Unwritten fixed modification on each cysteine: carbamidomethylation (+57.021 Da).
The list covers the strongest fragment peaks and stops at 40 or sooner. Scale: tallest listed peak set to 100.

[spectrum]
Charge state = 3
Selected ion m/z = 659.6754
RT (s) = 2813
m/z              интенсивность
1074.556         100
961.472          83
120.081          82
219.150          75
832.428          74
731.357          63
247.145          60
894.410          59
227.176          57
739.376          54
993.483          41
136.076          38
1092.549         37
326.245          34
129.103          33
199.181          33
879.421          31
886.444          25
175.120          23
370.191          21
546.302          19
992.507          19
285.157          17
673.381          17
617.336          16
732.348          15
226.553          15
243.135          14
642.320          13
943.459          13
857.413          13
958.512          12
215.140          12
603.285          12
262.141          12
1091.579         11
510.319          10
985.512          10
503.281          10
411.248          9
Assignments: 642.32 -> y6, 739.38 -> y7 +P, 370.19 -> y7 2+, 886.44 -> y8 +F, 985.51 -> y9 +V, 879.42 -> b9, 992.51 -> b10 +I, 1091.58 -> b11 +V, 129.10 -> y1-H2O, 1074.56 -> b11-NH3, 857.41 -> b17-H2O 2+, 120.08 -> imm F, 136.08 -> imm Y
Suggested sequence: IKSGGTGYDIVFPSGDHVK
Certainty: very likely, 90%
Calculated mass: 1976.0003 Da | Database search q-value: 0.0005 | Species: Fervidobacterium pennivorans | Observed mass: 1976.004 Da
Likely co-fragmented peptide: IIVVYGAGGQADR, charge 2, m/z 659.86; its peaks: 175.12 -> y1, 227.18 -> b2, 326.25 -> b3, 603.29 -> y6, 894.41 -> y9, 993.48 -> y10, 1092.55 -> y11

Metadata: The analysed material came from Fervidobacterium pennivorans DSM 9078. The sample: strain: DSM 9078; genome: CP003260. The proteins had been digested by trypsin. MS instrument: Orbitrap Exploris 480.